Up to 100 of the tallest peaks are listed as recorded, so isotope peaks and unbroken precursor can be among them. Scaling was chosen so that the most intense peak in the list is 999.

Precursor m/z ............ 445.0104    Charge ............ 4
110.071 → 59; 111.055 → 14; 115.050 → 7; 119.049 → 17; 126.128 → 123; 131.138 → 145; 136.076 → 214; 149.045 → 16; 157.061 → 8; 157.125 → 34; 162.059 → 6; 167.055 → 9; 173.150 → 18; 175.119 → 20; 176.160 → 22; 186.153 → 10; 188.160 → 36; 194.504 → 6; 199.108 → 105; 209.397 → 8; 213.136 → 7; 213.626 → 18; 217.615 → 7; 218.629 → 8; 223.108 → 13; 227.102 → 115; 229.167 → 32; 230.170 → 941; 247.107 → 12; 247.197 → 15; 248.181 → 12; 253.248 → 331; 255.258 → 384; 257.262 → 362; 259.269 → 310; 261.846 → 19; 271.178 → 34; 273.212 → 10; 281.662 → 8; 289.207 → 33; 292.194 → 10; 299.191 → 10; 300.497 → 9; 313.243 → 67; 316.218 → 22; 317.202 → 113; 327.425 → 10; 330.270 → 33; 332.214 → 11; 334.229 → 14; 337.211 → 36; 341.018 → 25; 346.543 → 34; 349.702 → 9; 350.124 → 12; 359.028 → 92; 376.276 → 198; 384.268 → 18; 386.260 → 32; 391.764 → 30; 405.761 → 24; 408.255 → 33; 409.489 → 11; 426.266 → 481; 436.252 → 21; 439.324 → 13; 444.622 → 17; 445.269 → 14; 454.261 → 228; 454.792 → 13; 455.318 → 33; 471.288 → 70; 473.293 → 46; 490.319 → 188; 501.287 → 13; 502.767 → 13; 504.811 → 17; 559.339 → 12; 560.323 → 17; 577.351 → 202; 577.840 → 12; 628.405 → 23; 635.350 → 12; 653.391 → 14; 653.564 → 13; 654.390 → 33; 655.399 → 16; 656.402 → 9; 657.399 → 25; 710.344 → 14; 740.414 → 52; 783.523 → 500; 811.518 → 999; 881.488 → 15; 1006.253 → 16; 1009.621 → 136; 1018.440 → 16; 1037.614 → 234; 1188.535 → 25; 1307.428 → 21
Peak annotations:
Imm-H 110.071
tag reporter 126.128
tag reporter 131.138
Imm-Y 136.076
internal PE-CO 199.108
b2-H2O++ 218.629
internal PE 227.102
cleaved tag 230.170
b3+++ 271.178
a1 289.207
b1 317.202
b5+++ 346.543
y1 376.276
a2 426.266
b2-H2O 436.252
b2 454.261
b4++ 454.792
internal K[TMT6plex]P 455.318
y2-NH3 473.293
y2 490.319
y3-H2O 559.339
y3-NH3 560.323
y3 577.351
b7-H2O++ 635.350
y4 740.414
a3 783.523
b3 811.518
a5 1009.621
b5 1037.614
Leading candidate: [TMT6plex]-SHK[TMT6plex]PEYSNK[TMT6plex]
Confidence in the match: 0.99
Modifications: a TMT 6/10/11-plex tag on the N-terminus, a TMT 6/10/11-plex tag on K3 and a TMT 6/10/11-plex tag on K9; Theoretical neutral mass: 1776.0139 Da; Backbone bonds with an ion: 8 of 8; Precursor neutral mass: 1776.012 Da

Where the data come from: The sample derives from Lathyrus oleraceus subsp. oleraceus. Protein isolate from pea seeds, TMT labelling, fractionation into 8 fractions per plex, LC-MS/MS on Q Exactive. Experimental condition: material: seed protein isolate. The protease here was trypsin. The instrument in this experiment was Q Exactive.